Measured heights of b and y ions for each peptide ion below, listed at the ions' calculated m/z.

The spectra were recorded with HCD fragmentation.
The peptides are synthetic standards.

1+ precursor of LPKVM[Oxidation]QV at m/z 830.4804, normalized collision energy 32
<pre>
438.307, 100 "b4+"
339.239, 53 "b3+"
717.396, 46 "y6+"
585.343, 31 "b5+"
393.180, 28 "y3+"
211.144, 22 "b2+"
620.344, 21 "y5+"
713.401, 21 "b6+"
246.145, 12 "y2+"
492.249, 12 "y4+"
</pre>

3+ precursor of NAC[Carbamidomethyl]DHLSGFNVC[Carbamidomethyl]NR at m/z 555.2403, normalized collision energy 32
<pre>
449.193, 100 "y3+"
662.304, 60 "y5+"
548.261, 56 "y4+"
953.426, 52 "y8+"
739.817, 32 "y12++"
866.394, 25 "y7+"
775.335, 21 "y13++"
186.087, 18 "b2+"
289.162, 16 "y2+"
855.341, 16 "b8+"
1066.510, 16 "y9+"
602.288, 14 "y10++"
175.119, 11 "y1+"
598.204, 9 "b5+"
711.288, 9 "b6+"
1116.453, 9 "b10+"
809.372, 7 "y6+"
225.100, 6 "y3++"
274.634, 5 "y4++"
659.802, 4 "y11++"
798.320, 4 "b7+"
346.118, 3 "b3+"
501.709, 3 "b9++"
608.264, 3 "b11++"
331.656, 2 "y5++"
405.190, 2 "y6++"
558.730, 2 "b10++"
1203.569, 2 "y10+"
299.606, 1 "b5++"
</pre>

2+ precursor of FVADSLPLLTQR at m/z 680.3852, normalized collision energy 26
<pre>
727.446, 100 "y6+"
1113.626, 60 "y10+"
247.144, 29 "b2+"
633.324, 13 "b6+"
927.562, 13 "y8+"
1042.589, 13 "y9+"
840.530, 11 "y7+"
318.181, 8 "b3+"
404.225, 8 "y3+"
433.208, 6 "b4+"
517.309, 5 "y4+"
175.119, 4 "y1+"
520.240, 4 "b5+"
</pre>

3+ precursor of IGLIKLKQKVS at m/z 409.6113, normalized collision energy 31
<pre>
557.371, 100 "y10++"
472.319, 21 "y8++"
171.113, 16 "b2+"
415.777, 15 "y7++"
830.546, 11 "y7+"
528.861, 10 "y9++"
702.451, 10 "y6+"
525.376, 9 "b5+"
589.367, 9 "y5+"
284.197, 8 "b3+"
205.118, 7 "y2+"
333.213, 5 "y3+"
461.272, 4 "y4+"
106.050, 3 "y1+"
943.630, 3 "y8+"
511.858, 1 "b9++"
</pre>

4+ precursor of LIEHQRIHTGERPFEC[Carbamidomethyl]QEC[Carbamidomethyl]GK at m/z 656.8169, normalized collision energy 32
<pre>
800.031, 100 "y19+++"
757.016, 43 "y18+++"
711.330, 25 "y17+++"
837.725, 21 "y20+++"
204.134, 18 "y2+"
364.165, 18 "y3+"
227.175, 16 "b2+"
799.340, 16 "y13++"
147.113, 11 "y1+"
754.367, 11 "b18+++"
668.667, 7 "b16+++"
748.816, 7 "y12++"
867.870, 7 "y14++"
389.222, 4 "b6++"
493.208, 4 "y4+"
514.293, 4 "b8++"
615.324, 4 "b15+++"
826.718, 4 "b20+++"
1131.048, 4 "b18++"
445.764, 2 "b7++"
781.297, 2 "y6+"
</pre>

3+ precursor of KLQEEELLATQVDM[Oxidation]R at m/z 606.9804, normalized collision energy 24
<pre>
870.457, 100 "b7+"
536.250, 91 "y4+"
765.356, 65 "y6+"
437.181, 59 "y3+"
983.541, 59 "b8+"
664.308, 54 "y5+"
1054.578, 47 "b9+"
383.182, 46 "y6++"
836.393, 46 "y7+"
492.274, 31 "b8++"
757.373, 31 "b6+"
527.793, 27 "b9++"
578.316, 25 "b10++"
418.700, 16 "y7++"
435.732, 16 "b7++"
322.154, 14 "y2+"
332.658, 14 "y5++"
691.880, 8 "b12++"
475.242, 6 "y8++"
642.346, 6 "b11++"
1155.626, 6 "b10+"
379.190, 4 "b6++"
499.287, 4 "b4+"
628.330, 4 "b5+"
949.477, 4 "y8+"
370.245, 3 "b3+"
1283.684, 3 "b11+"
175.119, 2 "y1+"
242.186, 2 "b2+"
268.628, 2 "y4++"
531.784, 1 "y9++"
749.393, 1 "b13++"
</pre>

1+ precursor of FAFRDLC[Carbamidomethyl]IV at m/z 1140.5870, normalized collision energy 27
<pre>
1023.508, 100 "b8+"
637.309, 77 "b5+"
522.282, 46 "b4+"
750.393, 26 "b6+"
910.424, 17 "b7+"
775.413, 13 "y6+"
</pre>

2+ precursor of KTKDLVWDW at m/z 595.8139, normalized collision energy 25
<pre>
493.769, 100 "b8++"
320.124, 89 "y2+"
986.531, 87 "b8+"
685.424, 77 "b6+"
871.504, 73 "b7+"
205.097, 62 "y1+"
506.203, 32 "y3+"
1062.526, 21 "y8+"
586.356, 14 "b5+"
473.272, 9 "b4+"
961.478, 8 "y7+"
436.255, 7 "b7++"
358.245, 6 "b3+"
230.150, 5 "b2+"
605.272, 5 "y4+"
718.356, 2 "y5+"
</pre>

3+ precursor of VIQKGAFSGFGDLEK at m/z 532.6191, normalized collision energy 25
<pre>
692.349, 100 "y13++"
561.288, 74 "y5+"
765.378, 56 "y7+"
748.891, 55 "y14++"
213.160, 47 "b2+"
852.410, 34 "y8+"
708.356, 33 "y6+"
628.320, 23 "y12++"
354.682, 22 "y6++"
597.372, 18 "b6+"
744.440, 18 "b7+"
426.709, 14 "y8++"
888.494, 14 "b9+"
389.239, 12 "y3+"
1127.537, 12 "y11+"
147.113, 10 "y1+"
341.218, 7 "b3+"
276.155, 5 "y2+"
383.193, 5 "y7++"
416.240, 5 "b8++"
831.472, 5 "b8+"
999.478, 5 "y9+"
372.724, 4 "b7++"
444.751, 3 "b9++"
500.243, 3 "y9++"
504.266, 1 "y4+"
1255.632, 1 "y12+"
</pre>

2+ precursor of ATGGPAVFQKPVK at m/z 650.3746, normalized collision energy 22
<pre>
564.332, 100 "y11++"
746.456, 56 "y6+"
507.311, 54 "y9++"
614.856, 31 "y12++"
343.234, 29 "y3+"
535.821, 28 "y10++"
554.293, 26 "b7+"
1013.614, 21 "y9+"
287.135, 16 "b4+"
845.524, 14 "y7+"
1127.657, 14 "y11+"
147.113, 10 "y1+"
173.092, 10 "b2+"
471.329, 10 "y4+"
599.388, 9 "y5+"
455.225, 8 "b6+"
957.515, 7 "b10+"
701.362, 6 "b8+"
1153.636, 6 "b12+"
829.420, 5 "b9+"
384.188, 3 "b5+"
246.181, 2 "y2+"
1070.636, 2 "y10+"
</pre>

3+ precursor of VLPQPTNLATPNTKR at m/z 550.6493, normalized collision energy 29
<pre>
606.838, 100 "y11++"
719.394, 50 "y13++"
615.357, 40 "y5+"
1212.670, 25 "y11+"
716.405, 19 "y6+"
308.182, 16 "y5++"
787.442, 16 "y7+"
213.160, 14 "b2+"
358.706, 7 "y6++"
175.119, 4 "y1+"
507.788, 4 "y9++"
558.312, 4 "y10++"
670.868, 4 "y12++"
1014.569, 4 "y9+"
518.305, 3 "y4+"
900.526, 3 "y8+"
1115.617, 2 "y10+"
</pre>

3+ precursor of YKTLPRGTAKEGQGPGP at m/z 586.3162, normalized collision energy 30
<pre>
733.392, 100 "y15++"
292.166, 14 "b2+"
626.326, 10 "y13++"
682.868, 10 "y14++"
797.439, 10 "y16++"
270.145, 7 "y3+"
116.071, 5 "y1+"
327.166, 4 "y4+"
821.439, 4 "b16++"
393.213, 3 "b3+"
744.402, 3 "b14++"
173.092, 2 "y2+"
715.891, 2 "b13++"
</pre>

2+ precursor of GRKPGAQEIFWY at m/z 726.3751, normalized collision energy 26
<pre>
635.838, 100 "b11++"
1084.590, 99 "b10+"
542.799, 78 "b10++"
937.521, 54 "b9+"
368.160, 43 "y2+"
469.264, 30 "b9++"
824.437, 21 "b8+"
342.225, 12 "b3+"
412.722, 9 "b8++"
515.229, 9 "y3+"
695.395, 9 "b7+"
567.336, 6 "b6+"
1270.669, 6 "b11+"
182.081, 5 "y1+"
214.130, 5 "b2+"
1110.526, 5 "y9+"
348.201, 2 "b7++"
496.299, 2 "b5+"
1238.620, 2 "y10+"
</pre>